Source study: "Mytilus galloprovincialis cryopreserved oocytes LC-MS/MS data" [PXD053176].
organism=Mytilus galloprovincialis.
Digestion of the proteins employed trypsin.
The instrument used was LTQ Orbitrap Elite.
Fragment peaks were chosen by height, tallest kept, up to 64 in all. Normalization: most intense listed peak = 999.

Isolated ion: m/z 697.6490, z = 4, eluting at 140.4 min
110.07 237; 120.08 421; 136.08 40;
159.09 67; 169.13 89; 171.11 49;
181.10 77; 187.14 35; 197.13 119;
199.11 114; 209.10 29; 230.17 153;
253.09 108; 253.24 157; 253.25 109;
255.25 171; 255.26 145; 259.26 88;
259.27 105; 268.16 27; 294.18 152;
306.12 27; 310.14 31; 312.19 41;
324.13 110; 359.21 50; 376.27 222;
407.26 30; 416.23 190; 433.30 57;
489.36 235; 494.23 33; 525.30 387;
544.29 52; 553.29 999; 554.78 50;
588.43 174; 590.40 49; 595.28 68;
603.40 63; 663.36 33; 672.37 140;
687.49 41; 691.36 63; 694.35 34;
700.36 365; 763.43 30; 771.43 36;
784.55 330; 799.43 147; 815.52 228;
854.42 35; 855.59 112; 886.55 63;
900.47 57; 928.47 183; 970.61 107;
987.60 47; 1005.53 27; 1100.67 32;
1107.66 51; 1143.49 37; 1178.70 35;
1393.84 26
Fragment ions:
376.27  y1 +K(+229.16)
489.36  y2 +L
588.43  y3 +V
687.49  y4 +V
784.55  y5 +P
855.59  y6 +A
970.61  y7 +D
1107.66  y8 +H
359.21  b1 +(+229.16)-E
416.23  b2 +G
553.29  b3 +H
700.36  b4 +F
799.43  b5 +V
928.47  b6 +E
554.78  b8-H2O 2+
525.30  a3
672.37  a4
771.43  a5
900.47  a6
169.13  int. PV-CO
171.11  int. GL
181.10  int. PT-H2O
197.13  int. PV
199.11  int. PT
209.10  int. AH
253.09  int. HD
268.16  int. APV
294.18  int. PTI-H2O
312.19  int. PTI
324.13  int. AHD
110.07  H immonium
120.08  F immonium
230.17  whole tag
Proposed sequence: (+229.16)-EGHFVEPTIVTGLAHDAPVVLK(+229.16) (high, 99%)
Monoisotopic mass: 2786.5736 Da | Matched intensity: 74% | Backbone bonds with an ion: 14 of 21 | Source protein: aldehyde dehydrogenase (NAD(+)) (MGAL_10B008825, A0A8B6G8I1) | Observed mass: 2786.567 Da
Likely co-fragmented peptide: (+229.16)-EGQFYC(+57.02)EWC(+57.02)GLGK(+229.16) (3+, m/z 698.00): y2 433.30, b3 544.29, y4 603.40, b4 691.36, y5 763.43, b5 854.42